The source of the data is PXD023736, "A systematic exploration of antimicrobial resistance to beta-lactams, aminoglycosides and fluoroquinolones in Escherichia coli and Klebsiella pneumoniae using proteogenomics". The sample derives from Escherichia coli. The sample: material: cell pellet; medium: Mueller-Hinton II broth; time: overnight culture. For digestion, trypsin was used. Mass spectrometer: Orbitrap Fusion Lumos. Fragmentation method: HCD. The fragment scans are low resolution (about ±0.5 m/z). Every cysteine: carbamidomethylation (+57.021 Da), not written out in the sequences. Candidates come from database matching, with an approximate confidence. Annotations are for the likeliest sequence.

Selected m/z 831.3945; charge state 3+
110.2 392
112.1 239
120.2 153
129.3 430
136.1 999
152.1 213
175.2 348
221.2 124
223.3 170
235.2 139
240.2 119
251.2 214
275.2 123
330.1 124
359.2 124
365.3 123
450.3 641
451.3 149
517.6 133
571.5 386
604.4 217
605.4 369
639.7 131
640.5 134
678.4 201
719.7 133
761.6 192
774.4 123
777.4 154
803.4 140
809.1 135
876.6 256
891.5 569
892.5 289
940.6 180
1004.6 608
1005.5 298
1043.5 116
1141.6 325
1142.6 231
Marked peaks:
- Imm-H, 110.2
- Imm-F, 120.2
- Imm-Y, 136.1
- y2++, 152.1
- y1, 175.2
- y3, 450.3
- y3 isotope, 451.3
- y9++, 571.5
- y5, 678.4
- y13++, 761.6
- y20+++, 774.4
- y6, 777.4
- y15++, 876.6
- y7, 891.5
- y7 isotope, 892.5
- y16++, 940.6
- y8, 1004.6
- y8 isotope, 1005.5
- y9, 1141.6
- y9 isotope, 1142.6
First choice: GDYGGYKDDSGVHHLNVLDFQR (99%)
Modified residues: none | Mass error: +4.0 ppm | Intensity explained: 66% | Backbone bonds with an ion: 12 of 21 | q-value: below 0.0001 | Organism: Escherichia coli | Observed mass: 2491.162 Da | Order not shown by the fragments: G1-D2, Y3-Y6, S10-H13, L18-D19